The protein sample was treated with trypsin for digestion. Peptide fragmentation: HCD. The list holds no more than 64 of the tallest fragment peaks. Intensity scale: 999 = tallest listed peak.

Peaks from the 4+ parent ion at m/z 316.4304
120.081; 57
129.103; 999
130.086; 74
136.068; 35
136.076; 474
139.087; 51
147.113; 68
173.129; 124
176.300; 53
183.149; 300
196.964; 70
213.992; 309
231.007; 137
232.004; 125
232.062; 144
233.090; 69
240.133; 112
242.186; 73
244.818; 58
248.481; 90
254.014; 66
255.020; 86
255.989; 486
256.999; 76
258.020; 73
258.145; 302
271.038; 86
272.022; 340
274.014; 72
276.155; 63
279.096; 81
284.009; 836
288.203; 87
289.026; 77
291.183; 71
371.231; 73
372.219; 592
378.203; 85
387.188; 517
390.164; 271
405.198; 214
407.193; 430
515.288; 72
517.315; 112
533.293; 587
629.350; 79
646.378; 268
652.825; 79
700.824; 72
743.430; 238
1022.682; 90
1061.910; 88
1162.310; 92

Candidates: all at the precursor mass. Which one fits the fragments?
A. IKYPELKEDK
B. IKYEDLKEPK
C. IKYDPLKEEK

It's C: IKYDPLKEEK.

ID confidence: 0.99
Matched peaks: 147.113 = y1+; 276.155 = y2+; 405.198 = y3+; 533.293 = y4+; 646.378 = y5+; 743.430 = y6+; 372.219 = y6++; 248.481 = y6+++; 242.186 = b2+; 129.103 = y1-H2O+; 130.086 = y1-NH3+; 258.145 = y2-H2O+; 387.188 = y3-H2O+; 629.350 = y5-NH3+; 371.231 = LKE internal; 407.193 = KYD internal; 136.076 = immonium Y